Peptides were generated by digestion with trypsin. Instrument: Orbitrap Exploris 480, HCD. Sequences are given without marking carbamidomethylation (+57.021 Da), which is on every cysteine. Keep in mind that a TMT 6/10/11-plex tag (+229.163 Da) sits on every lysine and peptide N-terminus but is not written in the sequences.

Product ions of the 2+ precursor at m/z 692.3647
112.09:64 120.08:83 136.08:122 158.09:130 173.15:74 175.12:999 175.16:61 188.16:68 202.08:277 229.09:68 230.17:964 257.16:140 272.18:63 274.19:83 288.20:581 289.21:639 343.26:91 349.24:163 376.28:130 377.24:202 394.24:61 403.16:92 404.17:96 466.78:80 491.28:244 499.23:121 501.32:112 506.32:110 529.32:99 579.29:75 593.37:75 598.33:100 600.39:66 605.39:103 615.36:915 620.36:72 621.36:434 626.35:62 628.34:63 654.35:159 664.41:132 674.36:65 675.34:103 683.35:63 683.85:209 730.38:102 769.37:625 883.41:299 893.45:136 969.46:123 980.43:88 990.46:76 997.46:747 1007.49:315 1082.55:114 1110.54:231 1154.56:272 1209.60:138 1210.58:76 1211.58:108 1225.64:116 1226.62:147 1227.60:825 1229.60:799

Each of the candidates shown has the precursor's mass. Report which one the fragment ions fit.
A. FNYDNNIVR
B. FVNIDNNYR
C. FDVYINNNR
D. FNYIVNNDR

A, sequence FNYDNNIVR.

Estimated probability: 0.99
Peak labels:
y1: 175.12
y2: 274.19
y4: 501.32
y5: 615.36
y6: 730.38
y7: 893.45
y8: 1007.49
b1: 377.24
b2: 491.28
b3: 654.35
b4: 769.37
b5: 883.41
b6: 997.46
b7: 1110.54
y1-NH3: 158.09
y2-NH3: 257.16
y5-NH3: 598.33
y8-NH3: 990.46
b6-NH3: 980.43
a1: 349.24
a3: 626.35
a6: 969.46
a7: 1082.55
precursor-H2O²⁺: 683.35
precursor-NH3²⁺: 683.85
NN internal: 229.09
imm. R-NH3: 112.09
imm. F: 120.08
imm. Y: 136.08
whole tag: 230.17